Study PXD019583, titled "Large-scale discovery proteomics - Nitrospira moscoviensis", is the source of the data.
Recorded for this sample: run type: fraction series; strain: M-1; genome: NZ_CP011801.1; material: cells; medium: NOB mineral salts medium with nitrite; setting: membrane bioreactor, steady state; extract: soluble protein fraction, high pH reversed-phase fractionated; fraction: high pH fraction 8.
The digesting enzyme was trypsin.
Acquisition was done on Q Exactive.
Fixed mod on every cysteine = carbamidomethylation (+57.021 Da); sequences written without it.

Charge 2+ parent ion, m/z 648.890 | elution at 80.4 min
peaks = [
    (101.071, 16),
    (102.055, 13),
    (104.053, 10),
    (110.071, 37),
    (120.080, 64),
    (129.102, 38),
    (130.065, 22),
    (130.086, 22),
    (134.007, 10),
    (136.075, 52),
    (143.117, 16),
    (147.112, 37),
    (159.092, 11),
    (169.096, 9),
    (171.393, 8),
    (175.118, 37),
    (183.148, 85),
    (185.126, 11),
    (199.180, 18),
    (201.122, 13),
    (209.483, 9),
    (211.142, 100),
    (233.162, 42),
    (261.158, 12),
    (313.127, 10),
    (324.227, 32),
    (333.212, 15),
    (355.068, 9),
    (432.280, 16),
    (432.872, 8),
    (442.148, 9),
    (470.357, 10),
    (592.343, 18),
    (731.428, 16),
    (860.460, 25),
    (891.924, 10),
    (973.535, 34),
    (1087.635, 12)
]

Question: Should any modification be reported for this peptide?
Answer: None.

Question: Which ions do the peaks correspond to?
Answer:
y1 +K: 147.11
y3 +SV: 333.21
y4 +V: 432.28
y7 +DAI: 731.43
y11^2: 592.34
b2 +LP: 211.14
b3 +L: 324.23
y1-H2O: 129.10
y1-NH3: 130.09
a2: 183.15
immonium E: 102.06

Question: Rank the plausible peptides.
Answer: LPLLEDAIVSVK
Match probability: 0.99
Close rivals: nothing close